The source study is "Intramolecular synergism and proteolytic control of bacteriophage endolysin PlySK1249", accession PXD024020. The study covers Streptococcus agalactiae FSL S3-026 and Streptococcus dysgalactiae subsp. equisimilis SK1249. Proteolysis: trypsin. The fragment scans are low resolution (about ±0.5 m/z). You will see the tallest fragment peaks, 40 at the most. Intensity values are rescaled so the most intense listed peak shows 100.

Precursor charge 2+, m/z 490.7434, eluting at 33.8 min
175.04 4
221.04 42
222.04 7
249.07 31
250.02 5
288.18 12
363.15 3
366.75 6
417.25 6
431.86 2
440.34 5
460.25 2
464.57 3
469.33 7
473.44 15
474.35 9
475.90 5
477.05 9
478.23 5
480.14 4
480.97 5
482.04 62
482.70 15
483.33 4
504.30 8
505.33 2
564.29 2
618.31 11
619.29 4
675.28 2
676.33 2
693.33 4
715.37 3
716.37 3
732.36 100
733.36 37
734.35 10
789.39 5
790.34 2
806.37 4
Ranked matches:
  TFNNSEIR - 99%
Mods: none
Precursor error: -0.1 ppm
Intensity explained: 82%
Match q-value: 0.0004
Observed mass: 979.472 Da
Annotated peaks: {"y6": 732.36, "precursor-H2O++": 482.04, "a2": 221.04, "y6 M+1": 733.36, "b2": 249.07, "precursor-NH3++": 482.70, "y2": 288.18, "y5": 618.31, "b4": 477.05, "y4": 504.30, "y6++": 366.75, "y3": 417.25, "y7++": 440.34, "b7-NH3": 789.39, "y1": 175.04, "b6": 693.33, "b7": 806.37, "y5 M+1": 619.29, "y6-NH3": 715.37, "b3": 363.15, "b6-NH3": 676.33, "y4 M+1": 505.33, "b6-H2O": 675.28, "b4-NH3": 460.25, "b7-NH3 M+1": 790.34, "b5": 564.29}